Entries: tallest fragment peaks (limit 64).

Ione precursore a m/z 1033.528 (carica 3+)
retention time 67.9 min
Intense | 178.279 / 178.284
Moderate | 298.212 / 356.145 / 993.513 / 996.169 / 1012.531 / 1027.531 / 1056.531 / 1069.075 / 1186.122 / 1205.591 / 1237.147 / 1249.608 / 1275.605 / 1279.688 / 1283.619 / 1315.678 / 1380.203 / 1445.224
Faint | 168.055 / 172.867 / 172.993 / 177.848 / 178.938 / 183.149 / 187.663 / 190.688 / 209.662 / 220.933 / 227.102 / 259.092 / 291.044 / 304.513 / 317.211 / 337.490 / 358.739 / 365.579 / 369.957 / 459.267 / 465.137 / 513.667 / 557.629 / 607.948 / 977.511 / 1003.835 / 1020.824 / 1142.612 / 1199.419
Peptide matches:
1. LPEEGTTSFLATTITQEHGNISQALVNAR | 90%
PTMs: none | Chemical formula: C133H216N38O47 | Theoretical neutral mass: 3097.5680 Da | Explained intensity: 20% | Protein's organism: Bacillus subtilis
Matched peaks: 183.149 (a2); 356.145 (int. PEE); 459.267 (y4); 1012.531 (y19++); 1027.531 (prec-H2O+++); 1069.075 (y20++); 1186.122 (y22++); 1279.688 (y12); 1315.678 (y25++); 1380.203 (y26++)

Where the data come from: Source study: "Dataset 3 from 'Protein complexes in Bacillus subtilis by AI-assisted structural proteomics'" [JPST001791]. Species of origin: Bacillus subtilis subsp. subtilis str. 168. The sample: strain: 168; material: cells, soluble proteome; treatment: in-cell crosslinking with DSSO; extract: crosslinked peptides enriched by cation exchange and size exclusion chromatography. Enzyme: trypsin. The instrument was Orbitrap Fusion Lumos.